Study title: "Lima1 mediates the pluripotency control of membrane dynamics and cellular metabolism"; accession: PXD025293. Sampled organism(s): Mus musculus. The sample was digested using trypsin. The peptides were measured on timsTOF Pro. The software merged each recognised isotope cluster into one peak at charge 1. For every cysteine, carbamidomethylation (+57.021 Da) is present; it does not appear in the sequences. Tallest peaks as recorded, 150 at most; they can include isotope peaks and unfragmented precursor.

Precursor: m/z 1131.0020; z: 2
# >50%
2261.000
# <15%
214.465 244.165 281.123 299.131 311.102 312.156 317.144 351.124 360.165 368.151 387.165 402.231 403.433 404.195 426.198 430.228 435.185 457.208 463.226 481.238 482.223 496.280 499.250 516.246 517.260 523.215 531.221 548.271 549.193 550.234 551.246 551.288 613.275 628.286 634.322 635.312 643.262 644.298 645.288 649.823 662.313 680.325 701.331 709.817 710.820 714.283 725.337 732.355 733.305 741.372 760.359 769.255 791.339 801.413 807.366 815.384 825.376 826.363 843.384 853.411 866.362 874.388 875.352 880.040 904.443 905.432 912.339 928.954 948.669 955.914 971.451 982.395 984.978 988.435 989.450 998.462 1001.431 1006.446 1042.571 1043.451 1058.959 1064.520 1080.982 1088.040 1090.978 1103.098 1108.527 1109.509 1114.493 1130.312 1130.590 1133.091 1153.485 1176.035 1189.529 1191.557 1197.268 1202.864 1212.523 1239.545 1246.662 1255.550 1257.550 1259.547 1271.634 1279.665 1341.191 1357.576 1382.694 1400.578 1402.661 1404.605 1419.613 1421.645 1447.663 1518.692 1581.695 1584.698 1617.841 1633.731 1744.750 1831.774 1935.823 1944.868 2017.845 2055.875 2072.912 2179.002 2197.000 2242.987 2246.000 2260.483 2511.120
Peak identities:
244.165 → y2
299.131 → b3-H2O
317.144 → b3
387.165 → y3-NH3
402.231 → a4
404.195 → y3
430.228 → b4
499.250 → b5-H2O
517.260 → b5
628.286 → y5
662.313 → b6-H2O
680.325 → b6
709.817 → y11(2+)
741.372 → y6
791.339 → y12(2+)
825.376 → b7-H2O
826.363 → b7-NH3
843.384 → b7
904.443 → y7
988.435 → b8-H2O
1006.446 → b8
1108.527 → y9
1153.485 → b9
1191.557 → y10-CH4SO
1255.550 → y10
1357.576 → b11
1581.695 → y12
1633.731 → b13
1744.750 → y13
1831.774 → y14
1944.868 → y15
2017.845 → b16
2055.875 → y16-NH3
2072.912 → y16
2261.000 → precursor
Suggested sequence: TSQLSYYYM(+15.99)GFYIHSCPK
Confidence in the match: 90%
Not ruled out: none found
Monoisotopic mass: 2259.9969 Da
Precursor mass error: -3.3 ppm
Bonds covered: 13 of 17
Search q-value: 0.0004
Observed mass: 2259.989 Da
Order taken from the database: T1-S2, G10-F11, H14-S15, P17-K18